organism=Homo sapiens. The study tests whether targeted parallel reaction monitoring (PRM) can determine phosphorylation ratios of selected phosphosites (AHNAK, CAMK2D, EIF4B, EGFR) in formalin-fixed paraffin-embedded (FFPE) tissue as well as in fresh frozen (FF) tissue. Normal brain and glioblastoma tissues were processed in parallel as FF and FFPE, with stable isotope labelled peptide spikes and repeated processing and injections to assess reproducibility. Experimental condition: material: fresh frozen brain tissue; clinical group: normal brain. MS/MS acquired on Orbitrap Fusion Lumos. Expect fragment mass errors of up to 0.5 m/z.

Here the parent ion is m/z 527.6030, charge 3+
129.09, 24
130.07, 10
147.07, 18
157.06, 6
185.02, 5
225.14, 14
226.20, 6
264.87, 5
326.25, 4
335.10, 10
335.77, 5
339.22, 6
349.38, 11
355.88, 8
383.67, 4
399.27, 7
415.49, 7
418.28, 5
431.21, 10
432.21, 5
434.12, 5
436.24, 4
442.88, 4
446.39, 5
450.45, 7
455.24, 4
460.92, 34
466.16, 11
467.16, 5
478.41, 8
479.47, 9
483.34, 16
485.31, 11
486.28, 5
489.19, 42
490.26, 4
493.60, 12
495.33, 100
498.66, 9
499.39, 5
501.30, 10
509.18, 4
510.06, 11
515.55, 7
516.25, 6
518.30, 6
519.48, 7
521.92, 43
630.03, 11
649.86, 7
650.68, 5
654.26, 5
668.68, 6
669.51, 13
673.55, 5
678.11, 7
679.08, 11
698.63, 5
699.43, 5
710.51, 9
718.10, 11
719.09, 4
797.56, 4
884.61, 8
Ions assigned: y1 +K at 147.07 | y4 +PLK at 485.31 | y6 +PK at 710.51 | y6++ at 355.88 | y7 +S at 797.56 | y7++ at 399.27 | y8 +S at 884.61 | y8++ at 442.88 | y9++ +A at 478.41 | y12++ +HS(ph)P at 679.08 | b2 +HS at 225.14 | b6++ at 349.38 | b13++ at 718.10 | y1-H2O at 129.09 | y12-H3PO4++ at 630.03 | y13-H3PO4++ at 673.55 | b4-H3PO4 at 431.21 | precursor-H3PO4+++ at 495.33 | precursor-H2O+++ at 521.92
Assignment: HSHS(ph)PASSPKPLKK
Match confidence: 95%
Molecular formula: C66H110N21O22P; Precursor mass error: -0.0 ppm; Bond coverage: 7 of 13; From protein: Junctophilin-1 (JPH1, Q9HDC5); Protein's organism: Homo sapiens; Precursor neutral mass: 1579.787 Da; Stretches of unproven order: H1-S2, H3-P5, P9-K10, P11-K13